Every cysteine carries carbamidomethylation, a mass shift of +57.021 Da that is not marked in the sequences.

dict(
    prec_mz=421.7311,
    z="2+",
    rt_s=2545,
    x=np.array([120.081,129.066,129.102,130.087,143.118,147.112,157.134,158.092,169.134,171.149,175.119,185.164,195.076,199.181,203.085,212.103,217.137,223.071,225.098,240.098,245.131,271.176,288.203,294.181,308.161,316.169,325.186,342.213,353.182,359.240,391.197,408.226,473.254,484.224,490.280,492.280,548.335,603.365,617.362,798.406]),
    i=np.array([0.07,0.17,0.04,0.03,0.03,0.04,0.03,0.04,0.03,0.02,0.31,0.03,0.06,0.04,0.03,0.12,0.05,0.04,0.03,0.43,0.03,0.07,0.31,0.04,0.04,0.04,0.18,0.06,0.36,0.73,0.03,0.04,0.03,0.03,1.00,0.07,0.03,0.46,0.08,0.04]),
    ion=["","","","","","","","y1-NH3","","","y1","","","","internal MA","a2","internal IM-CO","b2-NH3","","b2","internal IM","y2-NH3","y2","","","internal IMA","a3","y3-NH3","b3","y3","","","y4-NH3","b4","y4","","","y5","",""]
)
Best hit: (pyro)-QQIMALR, near certain, 99%
Mods: cyclisation to pyroglutamate on the N-terminus
Chemical formula: C36H63N11O10S
Error: -0.4 ppm
Share of listed intensity explained: 81%
Backbone bonds with an ion: 5 of 6
Precursor neutral mass: 841.448 Da

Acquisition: The material is from Homo sapiens. Digestion protease: trypsin. For these spectra the fragmentation method was HCD.